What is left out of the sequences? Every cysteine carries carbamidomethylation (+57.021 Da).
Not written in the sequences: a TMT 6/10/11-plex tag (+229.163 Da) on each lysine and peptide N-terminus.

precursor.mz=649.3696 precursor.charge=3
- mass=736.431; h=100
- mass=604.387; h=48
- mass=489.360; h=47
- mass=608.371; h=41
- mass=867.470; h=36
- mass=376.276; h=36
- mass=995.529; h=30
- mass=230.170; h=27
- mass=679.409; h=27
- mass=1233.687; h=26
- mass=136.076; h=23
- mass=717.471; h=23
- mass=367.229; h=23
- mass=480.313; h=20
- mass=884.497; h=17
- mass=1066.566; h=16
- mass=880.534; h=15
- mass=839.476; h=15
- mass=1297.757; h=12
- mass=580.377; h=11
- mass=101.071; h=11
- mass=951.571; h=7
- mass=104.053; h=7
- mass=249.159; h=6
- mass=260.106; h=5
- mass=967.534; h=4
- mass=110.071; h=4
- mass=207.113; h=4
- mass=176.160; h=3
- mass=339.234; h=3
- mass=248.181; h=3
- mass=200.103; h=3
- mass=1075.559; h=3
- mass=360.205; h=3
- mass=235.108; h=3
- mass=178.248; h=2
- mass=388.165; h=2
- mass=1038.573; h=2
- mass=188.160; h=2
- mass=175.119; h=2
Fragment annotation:
- 376.28: y1 +K
- 489.36: y2 +I
- 604.39: y3 +D
- 717.47: y4 +I
- 880.53: y5 +Y
- 951.57: y6 +A
- 367.23: b1 +H
- 480.31: b2 +L
- 608.37: b3 +Q
- 679.41: b4 +A
- 736.43: b5 +G
- 867.47: b6 +M
- 995.53: b7 +Q
- 1066.57: b8 +A
- 360.21: b5-NH3^2
- 339.23: a1
- 580.38: a3
- 839.48: a6
- 967.53: a7
- 1038.57: a8
- 200.10: int(QA)
- 207.11: int(AY-CO)
- 235.11: int(AY)
- 260.11: int(MQ)
- 388.17: int(QAGM)
- 101.07: imm(Q)
- 104.05: imm(M)
- 110.07: imm(H)
- 136.08: imm(Y)
- 230.17: whole tag
Leading candidate: HLQAGMQAYIDIK
Confidence in the match: very high, 99%
PTMs: only the fixed ones
Theoretical neutral mass: 1945.0861 Da
Error: +0.4 ppm
Explained intensity: 89%
Backbone bonds with an ion: 12 of 12
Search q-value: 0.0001
Source protein: Coagulation factor V (F5, P12259)
Protein positions: 315-327
Neutral mass: 1945.087 Da
Stretches of unproven order: none

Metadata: Species: Homo sapiens. Conditions of this sample: material: secretome (cell culture supernatant). Digested with trypsin. The mass spectrometer was Q Exactive.